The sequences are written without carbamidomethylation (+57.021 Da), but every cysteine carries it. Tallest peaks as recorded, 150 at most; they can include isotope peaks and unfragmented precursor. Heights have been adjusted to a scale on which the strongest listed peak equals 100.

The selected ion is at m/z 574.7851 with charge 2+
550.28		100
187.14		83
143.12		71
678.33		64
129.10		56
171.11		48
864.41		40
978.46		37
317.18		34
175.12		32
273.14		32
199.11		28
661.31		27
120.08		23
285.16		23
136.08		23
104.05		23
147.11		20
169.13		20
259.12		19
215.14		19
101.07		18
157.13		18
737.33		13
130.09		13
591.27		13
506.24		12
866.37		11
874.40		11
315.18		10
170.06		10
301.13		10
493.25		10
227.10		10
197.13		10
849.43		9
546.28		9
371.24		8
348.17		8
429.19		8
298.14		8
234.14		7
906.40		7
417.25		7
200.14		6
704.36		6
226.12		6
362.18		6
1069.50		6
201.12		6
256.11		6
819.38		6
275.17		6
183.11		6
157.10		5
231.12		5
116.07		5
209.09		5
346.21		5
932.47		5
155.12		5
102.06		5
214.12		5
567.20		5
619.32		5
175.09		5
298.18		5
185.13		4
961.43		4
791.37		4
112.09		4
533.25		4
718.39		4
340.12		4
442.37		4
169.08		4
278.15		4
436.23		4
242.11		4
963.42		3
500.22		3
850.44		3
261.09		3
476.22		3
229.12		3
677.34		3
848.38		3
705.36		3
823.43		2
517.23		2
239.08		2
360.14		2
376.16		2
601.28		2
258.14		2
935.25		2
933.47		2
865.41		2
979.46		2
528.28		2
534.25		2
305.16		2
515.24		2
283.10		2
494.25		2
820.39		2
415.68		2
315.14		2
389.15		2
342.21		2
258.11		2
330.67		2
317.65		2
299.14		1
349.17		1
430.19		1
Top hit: AVNWQGGGGFR
Match confidence: 0.99
Alternatives: -
Formula: C51H73N17O14; Calculated monoisotopic mass: 1147.5523 Da; Intensity explained: 41%; Backbone bonds with an ion: 7 of 10; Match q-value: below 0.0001; Neutral mass: 1147.556 Da
Ion assignments:
m/z 550.28: y6
m/z 143.12: a2
m/z 678.33: y7
m/z 171.11: b2
m/z 864.41: y8
m/z 978.46: y9
m/z 175.12: y1
m/z 661.31: y7-17
m/z 120.08: F immonium
m/z 285.16: b3
m/z 101.07: Q immonium
m/z 493.25: y5
m/z 429.19: int NWQ
m/z 362.18: y3-17
m/z 961.43: y9-17
m/z 112.09: R-17 immonium
m/z 533.25: y6-17
m/z 436.23: y4
m/z 476.22: y5-17
m/z 865.41: y8 isotope
m/z 979.46: y9 isotope
m/z 534.25: y6-17 isotope
m/z 305.16: y2-17
m/z 494.25: y5 isotope
m/z 430.19: int NWQ isotope
Another precursor seems to contribute: TPVMVICAGAK (2+), giving y1 147.11, b2 199.11, y3 275.17, b3 298.18, y4 346.21, y5 506.24, y6 619.32, y7 718.39, y8 849.43

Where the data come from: The sample: material: cell pellet. The digest was prepared with trypsin. Source instrument: Q Exactive.